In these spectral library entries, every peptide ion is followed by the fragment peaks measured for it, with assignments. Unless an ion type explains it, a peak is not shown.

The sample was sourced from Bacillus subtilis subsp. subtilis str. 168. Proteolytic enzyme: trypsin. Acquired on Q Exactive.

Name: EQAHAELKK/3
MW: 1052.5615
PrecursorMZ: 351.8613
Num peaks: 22
102.056 118 a1
110.072 369 imm. H
129.102 999 y1-H2O
130.086 300 y1-NH3
147.113 372 y1
194.650 31 y3++
240.097 120 b2-H2O
257.197 33 y2-H2O
275.207 80 y2
280.140 31 int(AHA)
320.135 115 int(HAE-H2O)
338.147 37 int(HAE)
388.292 64 y3
398.738 27 y7++
409.183 32 int(AHAE)
448.195 38 b4-H2O
454.255 29 y8-NH3++
499.322 27 y4-H2O
517.331 31 y4
520.214 97 b5-NH3
588.371 100 y5
725.430 69 y6
Conf.: 99%